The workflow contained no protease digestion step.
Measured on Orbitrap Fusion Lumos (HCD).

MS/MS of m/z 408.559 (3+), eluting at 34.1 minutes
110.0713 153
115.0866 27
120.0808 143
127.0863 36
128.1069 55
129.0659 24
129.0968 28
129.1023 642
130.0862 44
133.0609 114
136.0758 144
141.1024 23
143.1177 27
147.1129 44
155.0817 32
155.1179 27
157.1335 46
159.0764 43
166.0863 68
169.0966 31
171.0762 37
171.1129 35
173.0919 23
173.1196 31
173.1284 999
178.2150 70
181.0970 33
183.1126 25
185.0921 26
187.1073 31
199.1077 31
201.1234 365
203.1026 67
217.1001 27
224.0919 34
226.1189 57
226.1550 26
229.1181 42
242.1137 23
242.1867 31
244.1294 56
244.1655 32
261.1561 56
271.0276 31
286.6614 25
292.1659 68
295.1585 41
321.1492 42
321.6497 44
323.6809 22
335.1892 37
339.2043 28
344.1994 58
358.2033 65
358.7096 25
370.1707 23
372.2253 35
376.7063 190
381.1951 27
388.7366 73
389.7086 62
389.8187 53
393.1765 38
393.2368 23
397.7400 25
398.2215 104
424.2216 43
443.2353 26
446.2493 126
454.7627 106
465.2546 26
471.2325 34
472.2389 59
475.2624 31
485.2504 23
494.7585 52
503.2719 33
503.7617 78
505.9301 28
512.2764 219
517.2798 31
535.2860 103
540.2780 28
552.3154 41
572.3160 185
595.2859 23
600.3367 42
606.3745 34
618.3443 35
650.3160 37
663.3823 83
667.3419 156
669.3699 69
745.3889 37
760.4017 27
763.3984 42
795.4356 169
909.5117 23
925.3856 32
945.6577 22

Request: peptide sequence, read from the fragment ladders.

The precursor is at m/z 408.559, its charge is 3+, and its neutral mass is 1222.655 Da.

We read the y series from the C-terminus, starting from water plus a proton (19.018):
y1 133.0609: +114.0431 = N
y2 261.1561: +128.0952 = K
y3 424.2216: +163.0655 = Y
y4 552.3154: +128.0938 = K
y5 667.3419: +115.0265 = D
y6 795.4356: +128.0937 = K
Spacing between the final y ion and MH+: 428.23 = a gap, left open

Partial sequence: [428.23 Da]KDKYKN.

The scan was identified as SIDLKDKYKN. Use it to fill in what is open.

SIDL accounts for the 428.23 gap (calc. 428.227).
The peptide's calculated mass is 1222.656 Da.

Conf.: 99%
Peak assignments: {"y1": 133.06, "imm Y": 136.08, "a2": 173.13, "b2-H2O": 183.11, "b2": 201.12, "internal-ID": 229.12, "internal-LK": 242.19, "y2-NH3": 244.13, "y2": 261.16, "internal-KY": 292.17, "internal-KDK": 372.23, "y6-NH3++": 389.71, "y6++": 398.22, "y3": 424.22, "y7-NH3++": 446.25, "y7++": 454.76, "internal-DLKD": 472.24, "y8-H2O++": 503.27, "y8-NH3++": 503.76, "y8++": 512.28, "y4-NH3": 535.29, "y4": 552.32, "y5-NH3": 650.32, "y5": 667.34, "y6": 795.44}